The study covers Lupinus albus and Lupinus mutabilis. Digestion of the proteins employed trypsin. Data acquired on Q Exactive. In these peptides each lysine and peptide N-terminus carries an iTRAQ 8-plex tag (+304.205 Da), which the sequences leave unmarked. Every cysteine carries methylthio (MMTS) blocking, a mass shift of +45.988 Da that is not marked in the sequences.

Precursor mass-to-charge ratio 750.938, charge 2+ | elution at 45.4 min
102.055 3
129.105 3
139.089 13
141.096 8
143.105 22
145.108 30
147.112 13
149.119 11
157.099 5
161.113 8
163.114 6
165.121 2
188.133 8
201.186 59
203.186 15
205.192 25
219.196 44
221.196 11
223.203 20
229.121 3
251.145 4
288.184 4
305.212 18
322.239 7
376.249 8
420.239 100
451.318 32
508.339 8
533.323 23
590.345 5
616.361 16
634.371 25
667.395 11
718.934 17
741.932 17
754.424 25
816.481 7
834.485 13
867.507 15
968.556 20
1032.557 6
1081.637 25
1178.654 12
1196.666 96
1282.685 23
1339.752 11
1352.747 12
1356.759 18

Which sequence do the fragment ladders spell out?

The precursor ion at m/z 750.938 carries charge 2+, so its neutral mass is 1499.861 Da.

y series read C-terminus first; origin at water plus a proton (19.018):
y1 451.318: +432.300 = K(+304.21)
y3 667.395: +216.077 = possibly D + T, or E + S (order not shown)
y4 754.424: +87.029 = S
y5 867.507: +113.083 = L/I
y6 968.556: +101.049 = T
y7 1081.637: +113.081 = L/I
MH+ exceeds the last y ion by 419.23, corresponding to D with the terminal +304.21

b series from the N-terminal end, starting value H+ (1.007):
b1 420.239: +419.232 = D with the terminal +304.21
b2 533.323: +113.084 = L/I
b3 634.371: +101.048 = T
b5 834.485: +200.114 = possibly L/I + S, or T + V (order not shown)
Last b ion to whole peptide (MH+, less water): 648.37 = residues left unassigned

Combined: DLTLS{216.077}K. These steps give only the mass of each gap. I and L are not distinguished.

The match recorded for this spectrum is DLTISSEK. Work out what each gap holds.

- SE: calculated 216.075, observed 216.077
Calculated mass 1499.866 Da; observed 1499.861 Da.

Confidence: very high, 99%
Annotated peaks: Imm-E = 102.055 | cleaved tag = 305.212 | b1 = 420.239 | y1 = 451.318 | b2 = 533.323 | b3-18 = 616.361 | b3 = 634.371 | y3 = 667.395 | p-18^2+ = 741.932 | y4 = 754.424 | b5-18 = 816.481 | b5 = 834.485 | y5 = 867.507 | y6 = 968.556 | b7-18 = 1032.557 | y7 = 1081.637